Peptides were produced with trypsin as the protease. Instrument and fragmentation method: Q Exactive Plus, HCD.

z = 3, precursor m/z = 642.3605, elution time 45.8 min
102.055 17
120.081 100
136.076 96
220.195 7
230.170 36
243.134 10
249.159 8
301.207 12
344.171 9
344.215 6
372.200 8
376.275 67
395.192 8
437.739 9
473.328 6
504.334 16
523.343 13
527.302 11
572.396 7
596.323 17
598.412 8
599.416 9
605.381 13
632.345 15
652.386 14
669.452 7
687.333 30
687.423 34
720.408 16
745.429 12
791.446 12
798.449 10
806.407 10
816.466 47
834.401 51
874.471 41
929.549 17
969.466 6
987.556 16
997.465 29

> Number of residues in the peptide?
A total of 13 residues.

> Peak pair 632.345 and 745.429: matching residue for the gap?
Observed difference: 113.084. Matching residue: leucine or isoleucine (L/I). Residue mass: 113.084.

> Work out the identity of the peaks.
376.275 [y1+ +K[TMT6plex]], 504.334 [y2+ +Q], 605.381 [y3+ +T], 720.408 [y4+ +D], 791.446 [y5+ +A], 632.345 [b4+], 745.429 [b5+ +L], 874.471 [b6+ +E], 987.556 [b7+ +L], 102.055 [immonium E], 120.081 [immonium F], 230.170 [tag ion]

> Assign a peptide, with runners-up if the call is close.
[TMT6plex]-TTAELELFADTQK[TMT6plex]
Certainty: near certain